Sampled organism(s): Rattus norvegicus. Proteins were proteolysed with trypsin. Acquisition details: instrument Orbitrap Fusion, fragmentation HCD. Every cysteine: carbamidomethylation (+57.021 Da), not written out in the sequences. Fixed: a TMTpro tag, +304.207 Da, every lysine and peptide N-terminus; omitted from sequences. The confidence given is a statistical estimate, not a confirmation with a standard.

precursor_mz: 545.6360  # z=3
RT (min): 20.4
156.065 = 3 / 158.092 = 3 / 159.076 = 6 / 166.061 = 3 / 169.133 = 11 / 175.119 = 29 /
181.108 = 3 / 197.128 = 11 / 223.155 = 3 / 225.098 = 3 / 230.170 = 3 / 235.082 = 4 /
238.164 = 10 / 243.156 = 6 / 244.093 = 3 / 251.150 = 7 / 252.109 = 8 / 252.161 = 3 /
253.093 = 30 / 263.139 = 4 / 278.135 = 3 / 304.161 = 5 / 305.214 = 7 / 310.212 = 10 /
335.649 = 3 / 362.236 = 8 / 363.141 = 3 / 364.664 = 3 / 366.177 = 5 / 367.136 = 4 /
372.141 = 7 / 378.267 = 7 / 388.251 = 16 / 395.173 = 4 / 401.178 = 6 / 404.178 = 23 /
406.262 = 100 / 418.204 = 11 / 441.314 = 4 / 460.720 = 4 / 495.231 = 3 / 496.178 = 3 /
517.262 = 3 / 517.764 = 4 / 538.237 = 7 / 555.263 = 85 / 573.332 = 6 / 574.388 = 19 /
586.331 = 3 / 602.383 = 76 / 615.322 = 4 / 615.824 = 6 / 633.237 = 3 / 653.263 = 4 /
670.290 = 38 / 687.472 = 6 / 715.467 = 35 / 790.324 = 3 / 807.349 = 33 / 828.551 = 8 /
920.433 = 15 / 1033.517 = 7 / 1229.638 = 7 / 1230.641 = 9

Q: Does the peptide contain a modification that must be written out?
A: No, none to report.

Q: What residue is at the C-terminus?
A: Arginine (R).

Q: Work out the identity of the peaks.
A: 175.12 [y_1 +R]; 304.16 [y_2 +E]; 418.20 [y_3 +N]; 555.26 [y_4 +H]; 278.14 [y_4++]; 670.29 [y_5 +D]; 335.65 [y_5++]; 807.35 [y_6 +H]; 404.18 [y_6++]; 920.43 [y_7 +L]; 460.72 [y_7++]; 1033.52 [y_8 +L]; 517.26 [y_8++]; 1229.64 [y_10 +PV]; 615.32 [y_10++]; 406.26 [b_1 +T]; 602.38 [b_3 +PV]; 715.47 [b_4 +L]; 828.55 [b_5 +L]; 158.09 [y_1-NH3]; 401.18 [y_3-NH3]; 538.24 [y_4-NH3]; 653.26 [y_5-NH3]; 790.32 [y_6-NH3]; 395.17 [y_6-H2O++]; 378.27 [a_1]; 574.39 [a_3]; 687.47 [a_4]; 169.13 [internal PV-CO]; 197.13 [internal PV]; 223.16 [internal LH-CO]; 225.10 [internal HD-CO]; 244.09 [internal NE]; 251.15 [internal LH]; 252.11 [internal HN]; 253.09 [internal HD]; 310.21 [internal PVL]; 366.18 [internal LHD]; 367.14 [internal DHN]; 496.18 [internal DHNE]; 305.21 [whole tag]; 1230.64 [y_10 isotope]

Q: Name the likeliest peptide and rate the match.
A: {"TPVLLHDHNER": "high"}